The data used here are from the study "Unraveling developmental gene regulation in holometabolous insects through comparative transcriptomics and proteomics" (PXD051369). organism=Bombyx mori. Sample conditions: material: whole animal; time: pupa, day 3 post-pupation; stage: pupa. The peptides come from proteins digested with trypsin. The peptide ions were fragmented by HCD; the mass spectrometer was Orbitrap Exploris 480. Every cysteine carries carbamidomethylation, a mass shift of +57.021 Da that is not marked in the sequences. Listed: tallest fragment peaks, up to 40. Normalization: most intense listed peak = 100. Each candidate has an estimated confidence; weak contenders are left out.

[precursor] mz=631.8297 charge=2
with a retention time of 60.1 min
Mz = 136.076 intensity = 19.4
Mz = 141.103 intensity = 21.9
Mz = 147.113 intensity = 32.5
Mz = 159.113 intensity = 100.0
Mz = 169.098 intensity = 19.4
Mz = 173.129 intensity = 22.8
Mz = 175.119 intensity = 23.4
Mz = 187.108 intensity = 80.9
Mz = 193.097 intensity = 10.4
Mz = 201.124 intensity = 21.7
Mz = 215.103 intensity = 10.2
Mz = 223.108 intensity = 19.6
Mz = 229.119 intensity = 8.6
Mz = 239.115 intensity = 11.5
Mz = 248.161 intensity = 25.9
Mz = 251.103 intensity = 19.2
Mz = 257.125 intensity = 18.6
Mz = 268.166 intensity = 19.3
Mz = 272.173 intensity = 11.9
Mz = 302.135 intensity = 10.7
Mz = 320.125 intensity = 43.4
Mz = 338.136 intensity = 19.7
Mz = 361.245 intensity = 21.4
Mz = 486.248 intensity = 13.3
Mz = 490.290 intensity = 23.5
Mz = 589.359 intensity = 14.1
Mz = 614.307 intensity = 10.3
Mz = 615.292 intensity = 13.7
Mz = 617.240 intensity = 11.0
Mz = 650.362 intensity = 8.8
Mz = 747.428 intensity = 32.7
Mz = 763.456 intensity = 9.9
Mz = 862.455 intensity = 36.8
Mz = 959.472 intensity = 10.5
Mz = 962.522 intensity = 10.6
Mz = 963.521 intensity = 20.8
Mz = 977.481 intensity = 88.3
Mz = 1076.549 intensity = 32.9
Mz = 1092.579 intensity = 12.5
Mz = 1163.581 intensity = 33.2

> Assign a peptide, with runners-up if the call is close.
VSVDDGTVELTK
Match probability: 99%

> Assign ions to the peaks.
y1 = 147.113 | a2 = 159.113 | b2-H2O = 169.098 | internal TV-CO = 173.129 | b2 = 187.108 | internal TV = 201.124 | internal VD = 215.103 | internal VE = 229.119 | y2 = 248.161 | b3-H2O = 268.166 | internal SVD = 302.135 | y3 = 361.245 | y4 = 490.290 | y5 = 589.359 | y7 = 747.428 | y8 = 862.455 | y9-H2O = 959.472 | y9 = 977.481 | y10 = 1076.549 | y11 = 1163.581

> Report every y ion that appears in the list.
y1, y2, y3, y4, y5, y7, y8, y9, y10 and y11.

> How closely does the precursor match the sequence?
Error in ppm: +3.7 (calculated m/z 631.8274).

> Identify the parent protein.
FERM domain-containing protein (A0A8R2R863), residues 2233 to 2244; it is shared, with other genes numbering 8.

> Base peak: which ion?
Ion a2 is the peak at m/z 159.113: the first 2 residues (VS), charge 1+, minus CO.